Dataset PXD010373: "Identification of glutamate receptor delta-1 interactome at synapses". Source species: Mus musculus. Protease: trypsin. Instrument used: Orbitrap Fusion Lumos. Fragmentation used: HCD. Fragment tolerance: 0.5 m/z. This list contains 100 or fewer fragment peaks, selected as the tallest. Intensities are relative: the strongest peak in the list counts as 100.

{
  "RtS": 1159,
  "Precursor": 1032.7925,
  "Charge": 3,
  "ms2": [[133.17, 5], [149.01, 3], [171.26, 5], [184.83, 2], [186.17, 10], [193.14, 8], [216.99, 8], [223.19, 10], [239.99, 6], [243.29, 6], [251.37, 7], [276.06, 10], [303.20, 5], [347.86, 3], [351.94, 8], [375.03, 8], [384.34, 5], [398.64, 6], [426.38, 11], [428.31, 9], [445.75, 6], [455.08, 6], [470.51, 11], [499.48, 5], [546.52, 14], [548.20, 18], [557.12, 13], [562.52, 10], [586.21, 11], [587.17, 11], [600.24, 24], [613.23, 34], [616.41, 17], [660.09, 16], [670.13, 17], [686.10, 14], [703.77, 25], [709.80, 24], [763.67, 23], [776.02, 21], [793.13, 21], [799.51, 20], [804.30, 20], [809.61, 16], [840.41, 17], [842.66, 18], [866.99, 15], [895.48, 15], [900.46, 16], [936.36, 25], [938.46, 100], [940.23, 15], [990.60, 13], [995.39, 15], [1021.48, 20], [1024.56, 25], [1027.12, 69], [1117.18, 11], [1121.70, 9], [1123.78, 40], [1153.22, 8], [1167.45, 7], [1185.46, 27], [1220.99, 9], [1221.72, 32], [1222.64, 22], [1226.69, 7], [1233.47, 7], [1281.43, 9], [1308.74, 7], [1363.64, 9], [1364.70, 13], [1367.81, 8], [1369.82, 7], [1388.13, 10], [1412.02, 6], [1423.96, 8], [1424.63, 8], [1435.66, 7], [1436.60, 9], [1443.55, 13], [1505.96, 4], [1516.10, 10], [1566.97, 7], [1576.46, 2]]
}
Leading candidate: [Acetyl]-AEQGAGGDGHRGGDGATHSDPASDGYKVQEK (0.99)
PTMs: acetylation on the N-terminus; Calculated mass: 3095.3565 Da; Share of listed intensity explained: 36%; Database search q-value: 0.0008; Protein match: Ensconsin (Map7, O88735); Location: 2-32; Protein's organism: Mus musculus; Precursor neutral mass: 3095.356 Da
Interpreted peaks: 243.29 b2, 276.06 y2, 426.38 y7(2+), 428.31 b4, 613.23 b7, 866.99 y16(2+) or y26(3+), 895.48 y17(2+), 938.46 b20(2+), 995.39 y30(3+), 1027.12 parent-H2O(3+), 1123.78 b24(2+), 1185.46 y23(2+), 1221.72 y11, 1222.64 y11 isotope, 1363.64 y28(2+), 1364.70 b15, 1435.66 b16